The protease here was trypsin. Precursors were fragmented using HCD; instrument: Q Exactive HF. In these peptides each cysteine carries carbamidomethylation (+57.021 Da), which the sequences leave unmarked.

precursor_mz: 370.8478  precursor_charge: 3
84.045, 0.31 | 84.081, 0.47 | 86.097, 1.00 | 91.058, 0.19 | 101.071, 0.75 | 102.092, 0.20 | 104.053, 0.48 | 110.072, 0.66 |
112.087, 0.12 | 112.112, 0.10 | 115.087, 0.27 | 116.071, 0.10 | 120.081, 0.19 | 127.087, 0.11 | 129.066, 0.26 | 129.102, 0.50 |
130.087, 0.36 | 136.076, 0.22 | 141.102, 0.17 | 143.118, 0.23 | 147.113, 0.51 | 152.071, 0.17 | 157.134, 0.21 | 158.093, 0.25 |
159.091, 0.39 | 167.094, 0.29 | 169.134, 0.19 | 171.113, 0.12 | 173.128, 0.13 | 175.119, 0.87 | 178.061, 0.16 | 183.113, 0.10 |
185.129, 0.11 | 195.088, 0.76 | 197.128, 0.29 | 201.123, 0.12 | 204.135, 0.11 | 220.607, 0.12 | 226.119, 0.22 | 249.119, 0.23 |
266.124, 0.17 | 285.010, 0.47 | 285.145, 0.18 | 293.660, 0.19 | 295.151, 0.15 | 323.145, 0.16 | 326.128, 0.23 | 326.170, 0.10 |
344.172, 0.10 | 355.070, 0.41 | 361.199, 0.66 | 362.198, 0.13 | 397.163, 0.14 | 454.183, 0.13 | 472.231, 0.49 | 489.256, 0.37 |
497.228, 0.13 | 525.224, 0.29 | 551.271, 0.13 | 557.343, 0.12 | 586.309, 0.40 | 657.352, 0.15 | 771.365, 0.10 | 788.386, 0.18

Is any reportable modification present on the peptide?
No modification to report.

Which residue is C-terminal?
Arginine (R)

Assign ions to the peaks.
175.119 y1 | 361.199 y2 | 489.256 y3 | 586.309 y4 | 293.660 y4++ | 657.352 y5 | 788.386 y6 | 129.066 b2 | 323.145 b4 | 454.183 b5 | 525.224 b6 | 344.172 y2-NH3 | 472.231 y3-NH3 | 285.145 y4-NH3++ | 771.365 y6-NH3 | 101.071 a2 | 158.093 a3 | 295.151 a4 | 497.228 a6 | 167.094 internal-GH-CO | 195.088 internal-GH | 226.119 internal-PQ | 266.124 internal-AGH | 326.128 internal-GHM | 397.163 internal-AGHM | 84.045 imm Q-NH3 | 104.053 imm M | 110.072 imm H | 112.087 imm R-NH3 | 159.091 imm W

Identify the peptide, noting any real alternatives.
#1 GAGHMAPQWR | confident

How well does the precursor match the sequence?
m/z (calc) = 370.8469; error = +2.4 ppm.

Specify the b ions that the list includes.
b2, b4, b5 and b6.

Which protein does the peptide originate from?
Serine carboxypeptidase ctsa-1.1 (ctsa-1.1, P52717, Caenorhabditis elegans), residues 443 to 452.